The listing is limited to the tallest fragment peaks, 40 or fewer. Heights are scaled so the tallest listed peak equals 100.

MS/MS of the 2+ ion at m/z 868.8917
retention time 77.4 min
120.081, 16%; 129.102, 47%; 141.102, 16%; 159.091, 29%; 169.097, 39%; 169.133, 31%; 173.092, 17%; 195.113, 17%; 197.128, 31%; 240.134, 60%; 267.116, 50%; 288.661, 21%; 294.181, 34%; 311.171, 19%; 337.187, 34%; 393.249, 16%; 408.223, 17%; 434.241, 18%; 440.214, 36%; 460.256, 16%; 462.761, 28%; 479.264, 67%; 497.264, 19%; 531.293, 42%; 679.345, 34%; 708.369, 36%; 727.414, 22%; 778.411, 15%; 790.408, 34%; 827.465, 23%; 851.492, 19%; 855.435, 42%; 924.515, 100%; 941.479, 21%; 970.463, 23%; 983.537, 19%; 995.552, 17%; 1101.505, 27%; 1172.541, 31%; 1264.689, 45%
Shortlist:
1. GGWTYAMDFPATYTR - 90%
Mods: none | Chemical formula: C80H109N19O23S | Calculated mass: 1735.7664 Da | Share of listed intensity explained: 17% | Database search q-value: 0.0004 | From protein: Tectonin beta-propeller repeat-containing protein 1 (Tecpr1, Q80VP0) | Protein positions: 136-150 | Precursor neutral mass: 1735.769 Da | Order not fixed by the main ion series: G1-Y5, P10-R15
Fragment annotation: 855.435 y7; 708.369 y6; 1172.541 y10; 159.091 W immonium; 1101.505 y9; 970.463 y8; 120.081 F immonium

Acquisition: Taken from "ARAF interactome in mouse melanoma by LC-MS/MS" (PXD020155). The sample derives from Mus musculus. Conditions of this sample: strain: NRAS-mutated mouse melanoma cells; material: cultured melanoma cells; medium: HAM F-12 with 10% fetal bovine serum; extract: anti-ARAF immunoprecipitation, on-bead tryptic digest. Peptides were generated by digestion with trypsin. MS2 spectra: HCD, acquired on Q Exactive HF-X.